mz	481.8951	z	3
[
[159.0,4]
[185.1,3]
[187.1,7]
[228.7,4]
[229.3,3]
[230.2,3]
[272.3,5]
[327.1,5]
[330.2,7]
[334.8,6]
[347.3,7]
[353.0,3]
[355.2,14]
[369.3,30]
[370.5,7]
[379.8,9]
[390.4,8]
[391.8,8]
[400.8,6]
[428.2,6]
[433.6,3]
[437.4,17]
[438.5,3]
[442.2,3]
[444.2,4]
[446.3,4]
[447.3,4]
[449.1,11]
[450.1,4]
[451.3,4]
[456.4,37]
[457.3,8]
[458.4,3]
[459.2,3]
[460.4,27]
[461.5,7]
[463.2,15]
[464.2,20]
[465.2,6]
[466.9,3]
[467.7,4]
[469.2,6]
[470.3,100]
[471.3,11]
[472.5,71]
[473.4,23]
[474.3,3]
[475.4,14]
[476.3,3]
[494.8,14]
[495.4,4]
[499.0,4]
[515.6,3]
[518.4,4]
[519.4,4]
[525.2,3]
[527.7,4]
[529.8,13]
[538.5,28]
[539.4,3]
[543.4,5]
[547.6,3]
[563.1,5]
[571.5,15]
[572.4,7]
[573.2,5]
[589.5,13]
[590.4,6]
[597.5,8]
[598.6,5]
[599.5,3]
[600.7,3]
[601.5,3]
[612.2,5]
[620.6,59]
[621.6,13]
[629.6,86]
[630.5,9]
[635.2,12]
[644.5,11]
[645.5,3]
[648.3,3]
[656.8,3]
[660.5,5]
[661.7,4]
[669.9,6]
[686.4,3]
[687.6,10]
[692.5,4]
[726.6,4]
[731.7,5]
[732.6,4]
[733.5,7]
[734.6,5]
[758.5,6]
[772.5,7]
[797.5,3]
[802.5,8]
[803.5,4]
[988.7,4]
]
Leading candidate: DADKLTNDDSPPR, probability 99%
Modified residues: none; Theoretical neutral mass: 1442.6638 Da; Matched intensity: 36%; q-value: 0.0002; Protein match: Uncharacterized protein (SELMODRAFT_445928, D8SMD2)
Interpreted peaks: 187.1 = b(2), 369.3 = y(3), 370.5 = y(3)+i, 379.8 = b(7)^2, 437.4 = b(8)^2, 456.4 = y(4), 457.3 = y(4)+i, 494.8 = b(9)^2, 538.5 = b(10)^2, 543.4 = b(5), 571.5 = y(5), 572.4 = y(5)+i, 620.6 = y(11)-H2O^2, 629.6 = y(11)^2, 635.2 = b(12)^2, 644.5 = b(6), 645.5 = b(6)+i, 686.4 = y(6), 758.5 = b(7), 988.7 = b(9)

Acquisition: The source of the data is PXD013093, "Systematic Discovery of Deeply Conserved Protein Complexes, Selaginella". The sample was prepared from Selaginella moellendorffii. Conditions of this sample: run type: fraction series; material: green tissue; extract: native protein extract, size exclusion chromatography; fraction: SEC fraction 05. Digestion: trypsin. Instrument | Orbitrap Fusion Lumos. The fragment scans are low resolution (about ±0.5 m/z).